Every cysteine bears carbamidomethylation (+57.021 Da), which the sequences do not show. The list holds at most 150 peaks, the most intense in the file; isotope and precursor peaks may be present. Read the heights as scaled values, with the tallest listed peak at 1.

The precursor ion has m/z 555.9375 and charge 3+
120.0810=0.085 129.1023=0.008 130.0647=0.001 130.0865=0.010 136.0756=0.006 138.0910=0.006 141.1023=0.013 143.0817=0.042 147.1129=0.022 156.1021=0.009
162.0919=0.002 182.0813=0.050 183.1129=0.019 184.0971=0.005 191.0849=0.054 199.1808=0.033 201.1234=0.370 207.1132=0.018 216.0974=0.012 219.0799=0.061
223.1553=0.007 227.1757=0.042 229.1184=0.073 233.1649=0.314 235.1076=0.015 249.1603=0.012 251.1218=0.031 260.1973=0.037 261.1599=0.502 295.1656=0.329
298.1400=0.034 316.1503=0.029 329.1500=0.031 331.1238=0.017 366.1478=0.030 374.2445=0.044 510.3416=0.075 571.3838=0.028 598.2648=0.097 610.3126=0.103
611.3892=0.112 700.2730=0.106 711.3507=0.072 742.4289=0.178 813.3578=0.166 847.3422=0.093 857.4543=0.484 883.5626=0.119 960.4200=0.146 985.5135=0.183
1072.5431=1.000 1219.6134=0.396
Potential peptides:
  DLSMFSQN[Deamidated]MTHIIK	good, 95%
PTMs: deamidation on N8; Molecular formula: C72H116N18O23S2; Matched intensity: 61%; Bond coverage: 11 of 13; Organism: Homo sapiens; Observed mass: 1664.791 Da; Residues whose order the peaks leave open: D1-L2, H11-I12
Ions assigned: F immonium (120.0810) | y1-H2O (129.1023) | y1-NH3 (130.0865) | y1 (147.1129) | int. SM-CO (191.0849) | int. II-CO (199.1808) | a2 (201.1234) | int. FS-CO (207.1132) | int. SQ (216.0974) | int. SM (219.0799) | int. II (227.1757) | b2 (229.1184) | int. FS (235.1076) | y2 (260.1973) | b3-H2O (298.1400) | b3 (316.1503) | int. SQN[Deamidated] (331.1238) | int. SMF (366.1478) | y4 (510.3416) | y10++ (610.3126) | y5 (611.3892) | y6 (742.4289) | y7 (857.4543) | y8 (985.5135) | y9 (1072.5431) | y10 (1219.6134)

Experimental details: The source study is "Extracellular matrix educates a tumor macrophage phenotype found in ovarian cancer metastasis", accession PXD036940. The specimen is from Homo sapiens. Experimental condition: clinical group: ovarian cancer metastasis; extract: ECM enrichment, urea solubilization, trypsin digest. The proteins had been digested by trypsin. Mass spectrometer: Q Exactive.